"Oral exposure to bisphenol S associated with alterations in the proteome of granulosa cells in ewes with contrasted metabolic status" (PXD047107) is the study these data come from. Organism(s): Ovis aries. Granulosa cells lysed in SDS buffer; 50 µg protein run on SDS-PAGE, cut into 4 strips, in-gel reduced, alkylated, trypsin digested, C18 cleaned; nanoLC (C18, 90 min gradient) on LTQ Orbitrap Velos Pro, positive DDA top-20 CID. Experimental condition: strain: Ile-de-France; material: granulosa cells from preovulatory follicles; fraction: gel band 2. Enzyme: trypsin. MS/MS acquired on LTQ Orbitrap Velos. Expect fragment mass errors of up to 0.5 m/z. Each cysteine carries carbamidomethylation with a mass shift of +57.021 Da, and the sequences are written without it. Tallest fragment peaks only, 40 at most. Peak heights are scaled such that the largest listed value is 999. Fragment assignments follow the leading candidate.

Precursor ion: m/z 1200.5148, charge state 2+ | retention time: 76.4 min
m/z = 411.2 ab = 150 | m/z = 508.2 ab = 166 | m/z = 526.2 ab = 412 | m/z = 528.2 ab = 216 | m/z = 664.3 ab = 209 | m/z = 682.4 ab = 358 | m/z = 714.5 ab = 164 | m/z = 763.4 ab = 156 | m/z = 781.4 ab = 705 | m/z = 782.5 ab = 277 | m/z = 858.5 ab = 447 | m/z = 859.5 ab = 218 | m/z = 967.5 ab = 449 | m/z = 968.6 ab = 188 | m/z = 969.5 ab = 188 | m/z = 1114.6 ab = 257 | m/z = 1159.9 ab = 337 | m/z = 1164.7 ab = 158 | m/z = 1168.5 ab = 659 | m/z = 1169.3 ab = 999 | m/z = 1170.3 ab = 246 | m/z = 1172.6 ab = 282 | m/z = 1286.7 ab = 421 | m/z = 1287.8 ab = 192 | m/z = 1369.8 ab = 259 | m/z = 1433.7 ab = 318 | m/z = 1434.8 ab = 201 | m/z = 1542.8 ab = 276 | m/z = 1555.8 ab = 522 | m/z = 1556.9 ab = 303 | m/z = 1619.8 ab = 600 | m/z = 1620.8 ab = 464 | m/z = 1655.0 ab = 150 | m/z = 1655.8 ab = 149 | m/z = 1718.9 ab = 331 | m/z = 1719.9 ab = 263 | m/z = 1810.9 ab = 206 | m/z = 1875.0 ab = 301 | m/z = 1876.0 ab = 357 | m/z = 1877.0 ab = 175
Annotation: 528.2 -> y4 | 714.5 -> y5 +W | 858.5 -> y7 +GS | 1172.6 -> y9 +WQ | 1286.7 -> y10 +N | 1433.7 -> y11 +M(ox) | 1619.8 -> y12 +W | 1718.9 -> y13 +V | 1875.0 -> y15 +GV | 411.2 -> b4 | 526.2 -> b5 +D | 682.4 -> b7 +GV | 781.4 -> b8 +V | 967.5 -> b9 +W | 1114.6 -> b10 +M(ox) | 1542.8 -> b13 +NWQ | 508.2 -> b5-H2O | 664.3 -> b7-H2O | 763.4 -> b8-H2O | 782.5 -> b8 M+1 | 859.5 -> y7 M+1 | 968.6 -> b9 M+1 | 1287.8 -> y10 M+1 | 1434.8 -> y11 M+1 | 1620.8 -> y12 M+1 | 1719.9 -> y13 M+1 | 1876.0 -> y15 M+1
Ranked matches:
#1 HGTDDGVVWM(ox)NWQGSWYSMK, firm, 99%
Modifications: oxidation on M10 | Chemical formula: C107H146N28O32S2 | Calculated monoisotopic mass: 2399.0099 Da | Intensity explained: 66% | Bond coverage: 10 of 19 | Observed mass: 2399.015 Da | Residues whose order the peaks leave open: H1-D4, G6-V7, W12-Q13, G14-S15, Y17-K20